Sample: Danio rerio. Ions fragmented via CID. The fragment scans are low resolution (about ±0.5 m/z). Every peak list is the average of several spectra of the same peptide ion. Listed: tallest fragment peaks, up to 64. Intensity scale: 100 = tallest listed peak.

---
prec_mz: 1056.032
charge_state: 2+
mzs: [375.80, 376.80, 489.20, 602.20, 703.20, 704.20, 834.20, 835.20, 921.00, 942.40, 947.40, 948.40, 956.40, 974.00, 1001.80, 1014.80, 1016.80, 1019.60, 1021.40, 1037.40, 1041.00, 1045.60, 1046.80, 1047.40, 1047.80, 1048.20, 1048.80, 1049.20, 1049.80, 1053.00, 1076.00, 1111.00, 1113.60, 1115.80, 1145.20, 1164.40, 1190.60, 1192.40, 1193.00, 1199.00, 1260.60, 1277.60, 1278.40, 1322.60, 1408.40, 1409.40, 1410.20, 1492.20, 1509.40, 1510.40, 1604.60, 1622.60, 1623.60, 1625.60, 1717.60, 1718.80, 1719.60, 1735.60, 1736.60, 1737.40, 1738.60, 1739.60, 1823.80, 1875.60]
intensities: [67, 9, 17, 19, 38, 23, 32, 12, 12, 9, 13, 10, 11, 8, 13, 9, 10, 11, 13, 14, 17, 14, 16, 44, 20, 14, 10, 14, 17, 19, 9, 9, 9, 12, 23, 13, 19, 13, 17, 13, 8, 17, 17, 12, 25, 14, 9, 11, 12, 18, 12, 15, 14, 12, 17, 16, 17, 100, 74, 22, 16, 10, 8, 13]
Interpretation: DLYSLEEADQLMTLISAAK
Certainty: firm, 99%
Modifications: none | Calculated monoisotopic mass: 2110.0504 Da | Matched intensity: 52% | Bond coverage: 7 of 18
Peaks accounted for:
| m/z | ion |
|---|---|
| 375.80 | y4 |
| 376.80 | y4 M+1 |
| 489.20 | y5 |
| 602.20 | y6 |
| 703.20 | y7 |
| 704.20 | y7 M+1 |
| 834.20 | y8 |
| 835.20 | y8 M+1 |
| 921.00 | b8 |
| 947.40 | y9 |
| 948.40 | y9 M+1 |
| 1046.80 | prec-H2O^2 |
| 1164.40 | b10 |
| 1190.60 | y11 |
| 1260.60 | b11-NH3 |
| 1408.40 | b12 |
| 1409.40 | b12 M+1 |
| 1509.40 | b13 |
| 1604.60 | b14-H2O |
| 1622.60 | b14 |
| 1623.60 | b14 M+1 |
| 1717.60 | b15-H2O |
| 1735.60 | b15 |
| 1736.60 | b15 M+1 |
| 1875.60 | b17-H2O |